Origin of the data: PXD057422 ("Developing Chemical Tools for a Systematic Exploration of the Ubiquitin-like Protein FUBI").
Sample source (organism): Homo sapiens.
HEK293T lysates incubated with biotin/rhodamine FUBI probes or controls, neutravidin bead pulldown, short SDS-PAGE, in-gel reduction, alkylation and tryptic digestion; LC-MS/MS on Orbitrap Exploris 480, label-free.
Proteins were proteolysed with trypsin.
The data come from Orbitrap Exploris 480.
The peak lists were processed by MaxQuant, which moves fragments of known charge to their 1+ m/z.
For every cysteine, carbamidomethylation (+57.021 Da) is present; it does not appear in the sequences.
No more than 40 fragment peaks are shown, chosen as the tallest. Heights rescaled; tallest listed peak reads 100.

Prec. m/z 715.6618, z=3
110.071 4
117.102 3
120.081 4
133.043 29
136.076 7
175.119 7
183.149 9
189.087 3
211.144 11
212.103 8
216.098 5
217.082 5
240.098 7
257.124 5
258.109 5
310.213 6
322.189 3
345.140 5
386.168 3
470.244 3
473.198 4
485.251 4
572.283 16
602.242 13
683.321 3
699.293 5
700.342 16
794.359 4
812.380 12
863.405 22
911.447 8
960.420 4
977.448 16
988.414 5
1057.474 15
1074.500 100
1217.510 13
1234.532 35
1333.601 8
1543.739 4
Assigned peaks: 175.12 y1 +R, 322.19 y2 +F, 485.25 y3 +Y, 572.28 y4 +S, 700.34 y5 +Q, 863.41 y6 +Y, 977.45 y7 +N, 1074.50 y8 +P, 1234.53 y9 +C, 1333.60 y10 +V, 1543.74 y12 +PL, 217.08 b2 +SQ(+0.98), 345.14 b3 +Q, 473.20 b4 +Q, 602.24 b5 +E, 699.29 b6 +P, 812.38 b7 +L, 911.45 b8 +V, 683.32 y5-NH3, 960.42 y7-NH3, 1057.47 y8-NH3, 1217.51 y9-NH3, 189.09 a2, 183.15 int PL-CO, 211.14 int PL, 212.10 int PN, 216.10 int QS, 257.12 int QQ, 258.11 int Q(+0.98)Q, 310.21 int PLV, 386.17 int Q(+0.98)QQ, 470.24 int PLVC, 120.08 F immonium, 133.04 C(cam) immonium, 136.08 Y immonium
Possible peptides:
#1 SQ(+0.98)QQEPLVCPNYQSYFR (confidence 0.55)
#2 SQQ(+0.98)QEPLVCPNYQSYFR (confidence 0.40)
The peaks do not settle the modification site.